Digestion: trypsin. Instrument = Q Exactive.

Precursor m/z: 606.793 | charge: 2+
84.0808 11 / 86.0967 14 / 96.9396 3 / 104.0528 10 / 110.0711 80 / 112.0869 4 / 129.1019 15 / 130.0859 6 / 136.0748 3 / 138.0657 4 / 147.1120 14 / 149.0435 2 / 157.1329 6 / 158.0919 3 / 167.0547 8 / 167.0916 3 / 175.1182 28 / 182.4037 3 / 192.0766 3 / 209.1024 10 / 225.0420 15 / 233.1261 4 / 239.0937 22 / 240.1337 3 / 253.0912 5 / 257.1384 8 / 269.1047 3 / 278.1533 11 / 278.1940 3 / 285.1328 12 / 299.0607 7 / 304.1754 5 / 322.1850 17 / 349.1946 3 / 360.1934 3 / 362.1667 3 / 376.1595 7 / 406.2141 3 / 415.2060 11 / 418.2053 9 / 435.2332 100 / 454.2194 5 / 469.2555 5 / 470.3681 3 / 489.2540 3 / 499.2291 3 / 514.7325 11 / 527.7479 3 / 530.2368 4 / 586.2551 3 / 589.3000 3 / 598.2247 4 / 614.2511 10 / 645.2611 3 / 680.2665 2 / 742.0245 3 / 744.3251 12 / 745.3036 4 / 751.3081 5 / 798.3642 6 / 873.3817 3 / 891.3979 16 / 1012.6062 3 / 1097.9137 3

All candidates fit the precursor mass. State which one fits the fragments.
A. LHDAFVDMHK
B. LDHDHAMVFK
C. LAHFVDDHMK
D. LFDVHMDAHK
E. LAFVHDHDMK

C, i.e. LAHFVDDHMK.

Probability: 99%
Interpreted peaks: immonium K-NH3 84.08 | immonium L/I 86.10 | immonium M 104.05 | immonium H 110.07 | y1-H2O 129.10 | y1-NH3 130.09 | y1 147.11 | a2 157.13 | y2 278.15 | b3-H2O 304.18 | b3 322.19 | internal FVD 362.17 | y3 415.21 | b4 469.26 | internal HFVD 499.23 | y8 2+ 514.73 | y4 530.24 | y5 645.26 | y6 744.33 | b7 798.36 | y7-H2O 873.38 | y7 891.40